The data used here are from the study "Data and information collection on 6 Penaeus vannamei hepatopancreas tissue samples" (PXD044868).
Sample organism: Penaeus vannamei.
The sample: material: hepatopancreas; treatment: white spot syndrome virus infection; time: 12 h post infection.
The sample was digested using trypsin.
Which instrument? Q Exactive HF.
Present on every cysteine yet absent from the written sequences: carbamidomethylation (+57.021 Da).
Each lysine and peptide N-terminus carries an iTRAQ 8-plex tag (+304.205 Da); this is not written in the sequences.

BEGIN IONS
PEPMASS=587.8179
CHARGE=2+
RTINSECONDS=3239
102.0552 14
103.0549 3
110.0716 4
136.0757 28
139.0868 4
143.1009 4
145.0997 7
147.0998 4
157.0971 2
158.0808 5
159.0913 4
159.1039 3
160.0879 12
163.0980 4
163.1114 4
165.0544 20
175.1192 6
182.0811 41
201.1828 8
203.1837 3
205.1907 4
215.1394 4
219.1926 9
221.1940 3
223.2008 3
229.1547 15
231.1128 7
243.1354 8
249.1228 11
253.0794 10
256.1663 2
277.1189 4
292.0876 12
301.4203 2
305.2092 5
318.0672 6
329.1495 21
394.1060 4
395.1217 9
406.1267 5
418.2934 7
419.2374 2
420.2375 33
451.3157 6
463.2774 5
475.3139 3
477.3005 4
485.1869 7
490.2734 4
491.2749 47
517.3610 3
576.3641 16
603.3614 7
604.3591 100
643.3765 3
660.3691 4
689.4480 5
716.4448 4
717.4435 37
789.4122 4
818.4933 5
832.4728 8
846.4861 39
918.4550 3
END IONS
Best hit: DALIEFY
P(correct): 0.98
Other possibilities: none in contention
Modified residues: only the fixed ones
Calculated mass: 1173.6224 Da
Mass error: -1.0 ppm
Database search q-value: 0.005
Protein: Protein disulfide-isomerase (C7M84_004883, A0A423TJ95)
Protein positions: 379-385
Protein's organism: Penaeus vannamei
Measured neutral mass: 1173.621 Da
Specificity: one end was not made by the enzyme
Order taken from the database: none
Assigned peaks:
immonium E: 102.0552
immonium Y: 136.0757
y1: 182.0811
int(IE-CO): 215.1394
int(IE): 243.1354
int(EF-CO): 249.1228
int(EF): 277.1189
y2: 329.1495
b1: 420.2375
a2: 463.2774
b2: 491.2749
a3: 576.3641
b3: 604.3591
a4: 689.4480
b4: 717.4435
a5: 818.4933
b5: 846.4861